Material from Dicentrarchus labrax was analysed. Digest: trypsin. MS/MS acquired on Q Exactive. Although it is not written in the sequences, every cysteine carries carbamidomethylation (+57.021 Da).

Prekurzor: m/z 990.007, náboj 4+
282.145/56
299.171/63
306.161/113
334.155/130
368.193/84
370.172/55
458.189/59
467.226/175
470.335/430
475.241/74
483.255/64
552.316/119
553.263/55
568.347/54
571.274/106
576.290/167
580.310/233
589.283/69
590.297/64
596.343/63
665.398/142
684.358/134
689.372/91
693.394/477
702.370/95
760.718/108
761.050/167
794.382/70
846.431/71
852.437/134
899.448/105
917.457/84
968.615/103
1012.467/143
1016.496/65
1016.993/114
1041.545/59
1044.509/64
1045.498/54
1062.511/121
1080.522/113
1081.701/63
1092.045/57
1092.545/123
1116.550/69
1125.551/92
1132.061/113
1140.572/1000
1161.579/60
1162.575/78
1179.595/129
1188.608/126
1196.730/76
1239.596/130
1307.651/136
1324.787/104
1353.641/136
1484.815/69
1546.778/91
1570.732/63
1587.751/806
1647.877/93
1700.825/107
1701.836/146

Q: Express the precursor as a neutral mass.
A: The neutral mass is 3955.999 Da, from (m/z − 1.00728) × 4.

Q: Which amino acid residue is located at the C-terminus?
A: R = arginine.

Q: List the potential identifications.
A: LSSEATLNTYVQLGSLPPSGQILPHNNLCYITGWGR
Confidence: 99%

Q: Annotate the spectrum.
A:
282.145,PPS internal
299.171,QLG internal
370.172,PSGQ internal
467.226,PPSGQ internal
475.241,y4
483.255,PSGQI internal
571.274,b6-H2O
576.290,y5
580.310,PPSGQI internal
589.283,b6
596.343,PSGQIL internal
684.358,b7-H2O
689.372,y6
702.370,b7
760.718,y20+++
761.050,y20+++ 13C
794.382,y13++
846.431,y23+++
852.437,y7
899.448,b9-H2O
917.457,b9
1012.467,y8
1062.511,b10-H2O
1080.522,b10
1092.045,y19++
1092.545,y19++ 13C
1125.551,y9
1132.061,y20-NH3++
1140.572,y20++
1161.579,b11-H2O
1162.575,b11-H2O 13C
1179.595,b11
1188.608,y21-NH3++
1239.596,y10
1307.651,b12
1353.641,y11
1546.778,b15-H2O
1570.732,y13-NH3
1587.751,y13
1700.825,y14
1701.836,y14 13C

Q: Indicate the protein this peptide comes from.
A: pancreatic elastase (LOC127372260, A0A8C4H7H0), residues 130 to 165; it is shared, with other genes numbering 1.

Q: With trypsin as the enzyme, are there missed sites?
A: Zero.

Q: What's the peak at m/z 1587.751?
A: m/z 1587.751 is assigned as y13, that is, the last 13 residues (PHNNLCYITGWGR), charge 1+.

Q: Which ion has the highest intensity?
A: m/z 1140.572 is identified as y20++, representing the last 20 residues (PPSGQILPHNNLCYITGWGR), charge 2+.